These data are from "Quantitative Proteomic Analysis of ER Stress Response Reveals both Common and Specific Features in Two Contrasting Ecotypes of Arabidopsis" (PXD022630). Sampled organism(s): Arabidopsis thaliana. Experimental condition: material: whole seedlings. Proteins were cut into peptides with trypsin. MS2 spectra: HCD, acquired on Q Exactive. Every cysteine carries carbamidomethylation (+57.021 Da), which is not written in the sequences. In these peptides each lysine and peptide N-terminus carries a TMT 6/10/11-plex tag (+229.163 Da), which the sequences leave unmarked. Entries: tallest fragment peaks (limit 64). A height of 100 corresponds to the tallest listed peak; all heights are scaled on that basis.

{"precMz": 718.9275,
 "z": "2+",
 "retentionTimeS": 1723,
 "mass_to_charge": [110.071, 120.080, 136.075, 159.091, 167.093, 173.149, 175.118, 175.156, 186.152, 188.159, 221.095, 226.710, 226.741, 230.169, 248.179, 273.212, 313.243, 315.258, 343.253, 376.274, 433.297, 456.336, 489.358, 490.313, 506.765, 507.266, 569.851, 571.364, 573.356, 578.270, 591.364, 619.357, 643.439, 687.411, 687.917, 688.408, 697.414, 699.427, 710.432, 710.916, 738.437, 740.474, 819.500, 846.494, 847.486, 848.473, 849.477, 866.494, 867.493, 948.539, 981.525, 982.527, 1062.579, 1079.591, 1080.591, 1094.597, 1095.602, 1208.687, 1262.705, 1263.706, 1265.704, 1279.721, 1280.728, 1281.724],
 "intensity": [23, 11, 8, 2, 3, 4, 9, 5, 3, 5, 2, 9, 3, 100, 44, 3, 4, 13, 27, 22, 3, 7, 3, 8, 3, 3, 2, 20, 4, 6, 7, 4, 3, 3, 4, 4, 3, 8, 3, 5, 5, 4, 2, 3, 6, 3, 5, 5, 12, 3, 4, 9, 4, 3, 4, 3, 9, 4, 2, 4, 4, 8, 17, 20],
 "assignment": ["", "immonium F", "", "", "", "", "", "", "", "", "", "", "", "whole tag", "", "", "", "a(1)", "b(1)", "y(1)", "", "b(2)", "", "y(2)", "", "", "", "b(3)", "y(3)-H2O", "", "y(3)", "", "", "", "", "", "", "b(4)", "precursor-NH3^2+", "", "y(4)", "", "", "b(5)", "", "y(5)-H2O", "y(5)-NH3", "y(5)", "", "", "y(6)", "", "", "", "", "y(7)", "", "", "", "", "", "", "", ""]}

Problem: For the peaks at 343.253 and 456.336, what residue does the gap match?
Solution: Measured gap 113.083 versus residue mass 113.084: a match to leucine or isoleucine (L/I).

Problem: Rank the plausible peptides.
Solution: LIDQFTNK
Reliability: 99%

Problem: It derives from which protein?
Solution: Phenylalanine--tRNA ligase, chloroplastic/mitochondrial (At3g58140, Q94K73), residues 377 to 384; it is shared, with other genes numbering 1.